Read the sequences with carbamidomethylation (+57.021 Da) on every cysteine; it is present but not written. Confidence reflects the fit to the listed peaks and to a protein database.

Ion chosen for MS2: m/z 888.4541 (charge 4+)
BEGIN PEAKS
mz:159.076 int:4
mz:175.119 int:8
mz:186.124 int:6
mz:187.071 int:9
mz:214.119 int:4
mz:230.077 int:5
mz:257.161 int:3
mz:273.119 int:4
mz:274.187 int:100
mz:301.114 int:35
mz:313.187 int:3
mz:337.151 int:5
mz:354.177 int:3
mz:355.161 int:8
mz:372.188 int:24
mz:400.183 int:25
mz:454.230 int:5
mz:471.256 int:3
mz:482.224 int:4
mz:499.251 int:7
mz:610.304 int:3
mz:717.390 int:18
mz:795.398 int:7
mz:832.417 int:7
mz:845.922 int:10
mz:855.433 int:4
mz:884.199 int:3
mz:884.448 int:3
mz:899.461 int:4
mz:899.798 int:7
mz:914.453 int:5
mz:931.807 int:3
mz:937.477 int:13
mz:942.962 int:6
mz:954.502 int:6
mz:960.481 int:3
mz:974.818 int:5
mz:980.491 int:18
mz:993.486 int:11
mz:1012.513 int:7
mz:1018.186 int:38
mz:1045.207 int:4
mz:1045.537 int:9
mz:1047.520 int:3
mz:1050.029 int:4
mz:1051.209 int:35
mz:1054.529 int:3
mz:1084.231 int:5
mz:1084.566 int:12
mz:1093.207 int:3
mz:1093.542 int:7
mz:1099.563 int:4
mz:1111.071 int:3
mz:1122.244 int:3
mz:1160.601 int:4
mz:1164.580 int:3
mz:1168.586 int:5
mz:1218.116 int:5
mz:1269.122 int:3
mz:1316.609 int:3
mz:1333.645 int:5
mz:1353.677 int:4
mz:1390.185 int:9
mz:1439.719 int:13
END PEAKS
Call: ADNVVLENGGRLDVLTGHTATNTRVDDGGTLDVR
Estimated confidence: confident
Alternative assignments: -
Molecular formula: C146H244N48O55; Calculated monoisotopic mass: 3549.7772 Da; Matched intensity: 79%; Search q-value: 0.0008; Source protein: Antigen 43 (flu, P39180)
Fragment matches: 159.076 -> a2; 175.119 -> y1; 186.124 -> internal NV-CO; 187.071 -> b2; 214.119 -> internal NV; 230.077 -> internal DN; 257.161 -> y2-NH3; 273.119 -> a3; 274.187 -> y2; 301.114 -> b3; 313.187 -> internal NVV; 372.188 -> y3-NH3; 400.183 -> b4; 471.256 -> a5; 482.224 -> b5-NH3; 499.251 -> b5; 717.390 -> y7; 795.398 -> y15^2+; 832.417 -> y8; 845.922 -> y16^2+; 884.199 -> prec-NH3^4+; 884.448 -> prec-NH3^4+ M+1; 899.461 -> y26^3+; 899.798 -> y26^3+ M+1; 914.453 -> y17^2+; 937.477 -> y27^3+; 942.962 -> y18^2+; 980.491 -> y28^3+; 993.486 -> y19^2+; 1018.186 -> y29^3+; 1050.029 -> y20^2+; 1051.209 -> y30^3+; 1084.231 -> y31^3+; 1084.566 -> y31^3+ M+1; 1093.207 -> b32^3+; 1093.542 -> b32^3+ M+1; 1099.563 -> y21^2+; 1122.244 -> y32^3+; 1353.677 -> b13

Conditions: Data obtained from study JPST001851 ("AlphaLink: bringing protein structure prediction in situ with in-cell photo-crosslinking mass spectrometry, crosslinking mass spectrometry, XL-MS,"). The sample is from Escherichia coli. Conditions of this sample: run type: fraction series; strain: K12; material: cells; treatment: photo-leucine labelling and in-cell UV crosslinking; dose: 0.75 mM photo-leucine; time: 22 h growth; medium: M9 minimal medium with 0.2% glucose; extract: membrane fraction, crosslinked peptides enriched by SCX and SEC; fraction: SCX20_SEC6. Enzyme: trypsin. The instrument was Orbitrap Fusion Lumos.